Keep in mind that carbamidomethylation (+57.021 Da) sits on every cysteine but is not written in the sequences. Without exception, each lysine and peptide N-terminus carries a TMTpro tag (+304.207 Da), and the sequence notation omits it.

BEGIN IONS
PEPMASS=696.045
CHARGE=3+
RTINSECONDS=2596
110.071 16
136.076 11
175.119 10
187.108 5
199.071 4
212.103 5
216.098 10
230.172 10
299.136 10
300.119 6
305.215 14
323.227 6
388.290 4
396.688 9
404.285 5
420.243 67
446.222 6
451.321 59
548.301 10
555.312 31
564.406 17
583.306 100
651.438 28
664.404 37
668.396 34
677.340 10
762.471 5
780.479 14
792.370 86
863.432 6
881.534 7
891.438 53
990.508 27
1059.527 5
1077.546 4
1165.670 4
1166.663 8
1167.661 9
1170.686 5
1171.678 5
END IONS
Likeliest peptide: DQEDVVSQTESLK
Chance of being right: 99%
Runners-up: -
Elemental formula: C76[13C]14H150N18[15N]4O33; Monoisotopic mass: 2085.1087 Da; Backbone bonds with an ion: 12 of 12; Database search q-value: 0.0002; Source protein: Msx2-interacting protein (SPEN, Q96T58); Protein positions: 3584-3596; Stretches of unproven order: none
Fragment annotation: 451.32 is y1 | 564.41 is y2 | 651.44 is y3 | 780.48 is y4 | 881.53 is y5 | 420.24 is b1 | 548.30 is b2 | 677.34 is b3 | 792.37 is b4 | 891.44 is b5 | 990.51 is b6 | 1077.55 is b7 | 762.47 is y4-H2O | 1059.53 is b7-H2O | 187.11 is VS internal | 216.10 is SQ internal | 305.22 is cleaved tag

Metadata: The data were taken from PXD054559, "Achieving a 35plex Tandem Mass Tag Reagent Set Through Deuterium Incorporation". Species sampled: Homo sapiens. Experimental condition: material: cells. The peptides come from proteins digested with trypsin. Fragmentation mode: HCD.